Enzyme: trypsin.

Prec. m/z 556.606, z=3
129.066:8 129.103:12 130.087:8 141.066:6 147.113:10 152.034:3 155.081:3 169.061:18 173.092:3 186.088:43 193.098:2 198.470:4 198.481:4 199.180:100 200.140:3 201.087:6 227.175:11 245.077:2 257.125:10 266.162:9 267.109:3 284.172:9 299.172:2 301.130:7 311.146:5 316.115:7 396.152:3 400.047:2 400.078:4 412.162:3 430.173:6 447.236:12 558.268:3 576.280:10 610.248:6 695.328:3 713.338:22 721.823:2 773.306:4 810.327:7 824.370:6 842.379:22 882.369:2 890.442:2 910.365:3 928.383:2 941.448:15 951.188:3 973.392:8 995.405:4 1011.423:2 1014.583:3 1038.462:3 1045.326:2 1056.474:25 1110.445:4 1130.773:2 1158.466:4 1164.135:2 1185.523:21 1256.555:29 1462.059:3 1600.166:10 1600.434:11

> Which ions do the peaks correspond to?
y1 147.113, y2 284.172, y3 447.236, y4 576.280, y5 713.338, y6 842.379, y7 941.448, y8 1056.474, y9 1185.523, y10 1256.555, b2 227.175, y1-H2O 129.103, y1-NH3 130.087, y2-H2O 266.162, y4-H2O 558.268, y5-H2O 695.328, y6-H2O 824.370, y8-H2O 1038.462, a2 199.180, internal AE-CO 173.092, internal GQ 186.088, internal AE 201.087, internal ED 245.077, internal GQA 257.125, internal EH 267.109, internal IGQ 299.172, internal YH 301.130, internal AED 316.115, internal EHE 396.152, internal HEY-H2O 412.162, internal HEY 430.173

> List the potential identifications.
LIGQAEDVEHEYHK
ID confidence: 0.99
Runners-up: -

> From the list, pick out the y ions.
y1, y2, y3, y4, y5, y6, y7, y8, y9 and y10.

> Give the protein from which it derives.
Glutathione S-transferase class-mu 28 kDa isozyme (GST28, P09792), residues 98 to 111 (other genes whose proteins hold it: 2).

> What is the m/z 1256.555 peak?
m/z: 1256.555 | Ion: y10 | Description: the last 10 residues (AEDVEHEYHK), charge 1+

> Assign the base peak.
The signal at m/z 199.180 corresponds to a2, namely the first 2 residues (LI), charge 1+, minus CO.